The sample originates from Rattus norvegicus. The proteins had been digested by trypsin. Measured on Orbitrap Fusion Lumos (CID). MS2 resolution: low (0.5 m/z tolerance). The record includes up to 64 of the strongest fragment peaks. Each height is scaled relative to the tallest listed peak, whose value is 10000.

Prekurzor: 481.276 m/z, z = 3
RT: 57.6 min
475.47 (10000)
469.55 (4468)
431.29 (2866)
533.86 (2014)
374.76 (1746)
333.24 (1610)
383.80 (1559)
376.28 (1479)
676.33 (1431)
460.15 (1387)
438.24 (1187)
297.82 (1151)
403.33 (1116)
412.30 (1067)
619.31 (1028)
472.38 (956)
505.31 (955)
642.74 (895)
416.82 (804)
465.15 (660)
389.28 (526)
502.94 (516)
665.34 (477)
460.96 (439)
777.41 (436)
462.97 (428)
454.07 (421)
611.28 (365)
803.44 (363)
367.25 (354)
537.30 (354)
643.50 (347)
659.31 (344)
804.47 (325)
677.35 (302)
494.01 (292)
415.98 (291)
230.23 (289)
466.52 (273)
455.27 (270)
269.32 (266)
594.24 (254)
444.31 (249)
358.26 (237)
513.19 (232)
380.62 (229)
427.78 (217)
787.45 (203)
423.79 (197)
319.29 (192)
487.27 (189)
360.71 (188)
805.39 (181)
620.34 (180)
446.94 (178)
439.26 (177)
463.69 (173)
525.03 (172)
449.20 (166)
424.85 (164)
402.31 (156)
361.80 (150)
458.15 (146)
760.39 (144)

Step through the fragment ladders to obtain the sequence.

Precursor at m/z 481.276 and 3+, hence neutral mass 1440.806 Da.

y ions in order from the C-terminus, measured from water plus a proton (19.018):
y1 376.28: +357.26 = K(+229.16)
y2 505.31: +129.03 = E
y3 619.31: +114.00 = N
y4 676.33: +57.02 = G
y5 777.41: +101.08 = T
Delta mass, final y ion to intact peptide (MH+): 664.40 = a gap that this step does not resolve

The b-ion series, read from the N-terminus, with a start of 1.007 (one proton):
b2 438.24: +437.23 = possibly A + H, after taking off the terminal +229.16 (order not shown)
b3 537.30: +99.06 = V
b4 594.24: +56.94 = G
b5 665.34: +71.10 = A

These singly charged ions give only part of the sequence: <gap 437.23>VGATGNEK[+229.1629].

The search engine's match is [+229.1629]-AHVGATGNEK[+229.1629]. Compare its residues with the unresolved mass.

437.23 = [+229.1629]-AH (calculated 437.259)
The peptide's calculated mass is 1440.809 Da.

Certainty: near certain
Explained peaks: b4 2+ 297.82; b5 2+ 333.24; y1-H2O 358.26; b6-H2O 2+ 374.76; y1 376.28; b6 2+ 383.80; y5 2+ 389.28; b7-H2O 2+ 403.33; b7 2+ 412.30; b2 438.24; b2 M+1 439.26; b8-H2O 2+ 460.15; b8 2+ 469.55; precursor-H2O 3+ 475.47; y8 2+ 502.94; y2 505.31; b9 2+ 533.86; b3 537.30; b4 594.24; y3 619.31; y3 M+1 620.34; y4-NH3 659.31; b5 665.34; y4 676.33; y4 M+1 677.35; y5 777.41